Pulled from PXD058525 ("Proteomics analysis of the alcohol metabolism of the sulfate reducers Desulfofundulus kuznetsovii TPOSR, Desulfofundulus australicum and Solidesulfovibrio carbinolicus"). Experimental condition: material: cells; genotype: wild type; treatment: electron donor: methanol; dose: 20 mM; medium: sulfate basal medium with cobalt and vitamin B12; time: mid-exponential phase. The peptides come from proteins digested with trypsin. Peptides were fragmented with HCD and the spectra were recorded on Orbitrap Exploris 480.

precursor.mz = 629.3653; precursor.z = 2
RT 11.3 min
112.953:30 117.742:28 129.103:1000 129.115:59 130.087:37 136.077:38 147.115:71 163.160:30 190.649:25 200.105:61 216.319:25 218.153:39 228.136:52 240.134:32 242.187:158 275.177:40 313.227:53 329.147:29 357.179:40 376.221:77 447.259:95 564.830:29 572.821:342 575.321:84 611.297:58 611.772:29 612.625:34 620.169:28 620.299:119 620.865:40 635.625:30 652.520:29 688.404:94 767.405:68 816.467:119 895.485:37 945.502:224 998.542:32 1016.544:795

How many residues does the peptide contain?
The peptide has 12 residues.

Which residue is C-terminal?
Lysine [K].

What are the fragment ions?
147.115: y1 +K, 218.153: y2 +A, 275.177: y3 +G, 376.221: y4 +T, 447.259: y5 +A, 575.321: y6 +Q, 688.404: y7 +I, 816.467: y8 +Q, 945.502: y9 +E, 1016.544: y10 +A, 572.821: y11(2+) +K, 242.187: b2 +LK, 313.227: b3 +A, 129.103: y1-H2O, 130.087: y1-NH3, 998.542: y10-H2O, 620.865: parent-NH3(2+), 200.105: QA internal, 329.147: AEQ internal

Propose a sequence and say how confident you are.
LKAEQIQATGAK
Estimated probability: 99%

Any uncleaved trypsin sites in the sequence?
1; cleavage was missed after K2.

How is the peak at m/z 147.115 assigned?
Assignment for m/z 147.115: y1, i.e. the last residue (K), charge 1+.

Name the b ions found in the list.
b2 and b3.

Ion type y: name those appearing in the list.
y1, y2, y3, y4, y5, y6, y7, y8, y9, y10 and y11.